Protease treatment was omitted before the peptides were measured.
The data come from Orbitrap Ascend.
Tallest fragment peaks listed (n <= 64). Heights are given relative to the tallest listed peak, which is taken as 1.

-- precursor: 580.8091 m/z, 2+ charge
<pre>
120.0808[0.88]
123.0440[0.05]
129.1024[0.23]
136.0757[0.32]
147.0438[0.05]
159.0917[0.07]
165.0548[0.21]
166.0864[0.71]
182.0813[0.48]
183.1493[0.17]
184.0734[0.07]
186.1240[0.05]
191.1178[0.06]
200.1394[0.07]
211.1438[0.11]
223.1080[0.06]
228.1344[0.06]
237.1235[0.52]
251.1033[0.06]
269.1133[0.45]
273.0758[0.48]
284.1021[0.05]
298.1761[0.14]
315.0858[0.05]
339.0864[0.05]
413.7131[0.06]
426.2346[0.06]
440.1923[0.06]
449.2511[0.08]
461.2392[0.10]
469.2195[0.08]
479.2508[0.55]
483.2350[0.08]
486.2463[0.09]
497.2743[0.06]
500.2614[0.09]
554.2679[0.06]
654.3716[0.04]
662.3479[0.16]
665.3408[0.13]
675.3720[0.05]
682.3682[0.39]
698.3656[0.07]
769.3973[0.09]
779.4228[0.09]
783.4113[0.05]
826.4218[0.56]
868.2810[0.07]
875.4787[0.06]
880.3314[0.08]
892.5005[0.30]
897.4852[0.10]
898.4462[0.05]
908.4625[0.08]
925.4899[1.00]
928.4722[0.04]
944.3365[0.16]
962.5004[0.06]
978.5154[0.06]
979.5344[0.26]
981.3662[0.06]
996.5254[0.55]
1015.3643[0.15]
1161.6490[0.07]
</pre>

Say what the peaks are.
y4 479.2508 | y1 182.0813 | y2 269.1133 | b6 682.3682 | imm Y 136.0757 | b8 892.5005 | b9 979.5344 | int PLS 298.1761 | b6-NH3 665.3408 | y4-H2O 461.2392 | b4 486.2463 | b7 779.4228 | b4-NH3 469.2195 | imm W 159.0917 | y2-H2O 251.1033 | b8-NH3 875.4787 | b2 186.1240 | y6 675.3720 | a6 654.3716

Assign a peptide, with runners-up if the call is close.
GKWNPVPLSY
Confidence: secure
Competing matches: none in contention

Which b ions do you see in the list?
b2, b4, b6, b7, b8 and b9.

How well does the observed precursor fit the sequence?
theoretical_mz=580.8086; error=+0.9 ppm.